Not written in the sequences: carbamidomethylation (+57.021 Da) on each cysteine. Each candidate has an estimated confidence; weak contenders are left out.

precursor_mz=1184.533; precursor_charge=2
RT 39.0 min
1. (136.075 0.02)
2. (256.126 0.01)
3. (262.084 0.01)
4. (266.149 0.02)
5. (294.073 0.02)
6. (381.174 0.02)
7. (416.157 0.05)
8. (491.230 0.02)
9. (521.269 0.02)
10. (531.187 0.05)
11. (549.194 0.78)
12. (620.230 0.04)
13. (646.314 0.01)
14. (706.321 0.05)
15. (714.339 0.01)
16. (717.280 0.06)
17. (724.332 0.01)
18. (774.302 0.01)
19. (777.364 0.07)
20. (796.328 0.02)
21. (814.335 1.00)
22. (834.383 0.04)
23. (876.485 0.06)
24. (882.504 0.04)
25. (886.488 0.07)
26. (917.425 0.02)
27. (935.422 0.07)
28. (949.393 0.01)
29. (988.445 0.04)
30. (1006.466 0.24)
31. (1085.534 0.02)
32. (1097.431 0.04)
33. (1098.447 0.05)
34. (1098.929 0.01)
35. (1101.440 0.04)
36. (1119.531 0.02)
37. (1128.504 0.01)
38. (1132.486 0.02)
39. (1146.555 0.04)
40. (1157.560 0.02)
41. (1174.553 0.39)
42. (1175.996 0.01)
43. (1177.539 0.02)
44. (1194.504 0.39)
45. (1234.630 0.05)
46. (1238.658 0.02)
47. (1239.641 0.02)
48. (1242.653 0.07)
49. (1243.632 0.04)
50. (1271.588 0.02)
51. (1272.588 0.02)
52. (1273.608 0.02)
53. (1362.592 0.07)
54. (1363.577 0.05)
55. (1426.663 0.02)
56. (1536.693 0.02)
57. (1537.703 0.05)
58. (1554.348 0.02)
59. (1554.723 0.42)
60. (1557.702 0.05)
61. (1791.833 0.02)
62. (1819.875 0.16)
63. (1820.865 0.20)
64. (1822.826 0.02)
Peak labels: 294.073: y2 +CD; 549.194: y5 +PGT; 620.230: y6 +A; 717.280: y7 +P; 814.335: y8 +P; 1194.504: y12; 1362.592: y14 +PA; 491.230: b6; 706.321: b9 +SGA; 777.364: b10 +A; 834.383: b11 +G; 935.422: b12 +T; 1006.466: b13 +A; 1174.553: b15 +PA; 1271.588: b16 +P; 1554.723: b19 +PGE; 1819.875: b22 +PPA; 531.187: y5-H2O; 796.328: y8-H2O; 917.425: b12-H2O; 988.445: b13-H2O; 1536.693: b19-H2O; 1146.555: a15; 256.126: internal PGT; 262.084: internal TC; 266.149: internal PAP; 381.174: internal PPGE; 416.157: internal PGTC; 521.269: internal PPAPGT; 1272.588: b16 13C; 1820.865: b22 13C
Best hit: GPGAHASGAAGTAPAPPGEPPAPGTCD [high, 99%]
Modifications: only the fixed ones
Cleavages seen: 13 of 26
From protein: Homeobox protein unc-4 homolog (UNCX, A6NJT0)
Position in protein: 256-282
Measured neutral mass: 2367.051 Da
Residues the ladder does not order: G1-A6, S7-A9, P14-A15, P17-E19, P23-T25, C26-D27

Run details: Taxonomy: Homo sapiens. Sample conditions: extract: whole proteome; method: triplex SILAC (light/medium/heavy), basic reversed-phase fractionation, Q Exactive; silac mix: light lenalidomide 1 uM, medium lenalidomide 10 uM, heavy DMSO; fraction: 21. Which fragmentation method? HCD.